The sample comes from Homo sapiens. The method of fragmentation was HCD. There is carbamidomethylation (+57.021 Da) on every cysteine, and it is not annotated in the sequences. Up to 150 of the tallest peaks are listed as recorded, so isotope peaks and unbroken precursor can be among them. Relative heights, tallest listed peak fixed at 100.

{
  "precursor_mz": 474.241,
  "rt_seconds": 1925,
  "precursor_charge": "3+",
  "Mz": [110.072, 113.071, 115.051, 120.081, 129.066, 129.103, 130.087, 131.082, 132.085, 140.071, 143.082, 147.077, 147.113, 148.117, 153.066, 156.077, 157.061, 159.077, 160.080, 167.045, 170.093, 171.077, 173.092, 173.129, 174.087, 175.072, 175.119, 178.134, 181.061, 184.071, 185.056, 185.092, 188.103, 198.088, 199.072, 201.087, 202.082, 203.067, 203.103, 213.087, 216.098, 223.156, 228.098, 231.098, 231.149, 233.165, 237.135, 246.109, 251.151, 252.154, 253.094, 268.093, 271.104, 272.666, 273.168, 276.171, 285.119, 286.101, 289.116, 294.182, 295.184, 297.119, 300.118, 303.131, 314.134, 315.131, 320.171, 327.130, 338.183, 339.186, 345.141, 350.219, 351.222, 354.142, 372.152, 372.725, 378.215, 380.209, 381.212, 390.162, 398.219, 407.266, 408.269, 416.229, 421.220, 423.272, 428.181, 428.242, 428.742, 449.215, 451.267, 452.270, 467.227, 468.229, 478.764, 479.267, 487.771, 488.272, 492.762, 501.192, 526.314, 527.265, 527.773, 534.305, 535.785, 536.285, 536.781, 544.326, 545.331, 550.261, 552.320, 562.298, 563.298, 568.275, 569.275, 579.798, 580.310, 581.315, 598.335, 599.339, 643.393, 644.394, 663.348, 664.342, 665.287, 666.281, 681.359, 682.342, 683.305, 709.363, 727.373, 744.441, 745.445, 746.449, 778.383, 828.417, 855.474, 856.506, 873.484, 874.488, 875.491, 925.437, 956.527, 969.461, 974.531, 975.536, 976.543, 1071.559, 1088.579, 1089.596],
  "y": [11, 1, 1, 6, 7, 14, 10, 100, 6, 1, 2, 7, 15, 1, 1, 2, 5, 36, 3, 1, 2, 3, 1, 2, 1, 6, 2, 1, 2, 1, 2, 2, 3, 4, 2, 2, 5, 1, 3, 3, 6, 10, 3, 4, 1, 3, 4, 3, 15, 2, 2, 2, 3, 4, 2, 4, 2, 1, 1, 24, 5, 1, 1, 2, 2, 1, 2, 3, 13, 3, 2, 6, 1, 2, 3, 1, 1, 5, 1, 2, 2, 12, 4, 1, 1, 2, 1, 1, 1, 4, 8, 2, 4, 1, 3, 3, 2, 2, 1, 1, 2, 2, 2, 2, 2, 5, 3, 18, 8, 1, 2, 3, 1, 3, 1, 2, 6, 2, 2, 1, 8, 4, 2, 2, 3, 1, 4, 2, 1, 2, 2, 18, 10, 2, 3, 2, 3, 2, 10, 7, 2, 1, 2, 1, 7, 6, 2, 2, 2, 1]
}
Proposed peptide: SASSNTETVHIFK (prob. 99%)
Modified residues: none | Share of listed intensity explained: 79% | Protein: WD repeat domain phosphoinositide-interacting protein 2 (WIPI2, Q9Y4P8) | Observed mass: 1419.701 Da | Residues whose order the peaks leave open: S1-A2
Annotation: 147.113 = y1, 294.182 = y2, 407.266 = y3, 544.326 = y4, 272.666 = y4^2, 643.393 = y5, 744.441 = y6, 372.725 = y6^2, 873.484 = y7, 974.531 = y8, 487.771 = y8^2, 1088.579 = y9, 159.077 = b2, 246.109 = b3, 129.103 = y1-H2O, 130.087 = y1-NH3, 276.171 = y2-H2O, 526.314 = y4-H2O, 855.474 = y7-H2O, 428.242 = y7-H2O^2, 956.527 = y8-H2O, 478.764 = y8-H2O^2, 535.785 = y9-H2O^2, 579.798 = y10-NH3^2, 228.098 = b3-H2O, 315.131 = b4-H2O, 131.082 = a2, 147.077 = internal SS-CO, 157.061 = internal SS-H2O, 174.087 = internal SN-CO, 175.072 = internal SS, 184.071 = internal SN-H2O, 188.103 = internal NT-CO, 198.088 = internal NT-H2O, 202.082 = internal SN, 203.103 = internal TE-CO, 213.087 = internal TE-H2O, 216.098 = internal NT, 223.156 = internal HI-CO, 231.098 = internal TE, 237.135 = internal VH, 251.151 = internal HI, 271.104 = internal SSN-H2O, 285.119 = internal SNT-H2O, 289.116 = internal SSN, 303.131 = internal SNT, 320.171 = internal TVH-H2O, 327.130 = internal NTE-H2O, 338.183 = internal TVH, 345.141 = internal NTE, 350.219 = internal VHI, 390.162 = internal SSNT, 398.219 = internal HIF, 451.267 = internal TVHI, 467.227 = internal ETVH, 110.072 = H immonium, 120.081 = F immonium, 132.085 = a2 isotope, 148.117 = y1 isotope, 160.080 = b2 isotope, 252.154 = internal HI isotope, 273.168 = y4^2 isotope, 295.184 = y2 isotope, 339.186 = internal TVH isotope, 351.222 = internal VHI isotope, 408.269 = y3 isotope, 428.742 = y7-H2O^2 isotope, 452.270 = internal TVHI isotope, 468.229 = internal ETVH isotope, 479.267 = y8-H2O^2 isotope, 488.272 = y8^2 isotope, 545.331 = y4 isotope, 644.394 = y5 isotope, 745.445 = y6 isotope, 746.449 = y6 2nd isotope, 874.488 = y7 isotope, 875.491 = y7 2nd isotope, 975.536 = y8 isotope, 976.543 = y8 2nd isotope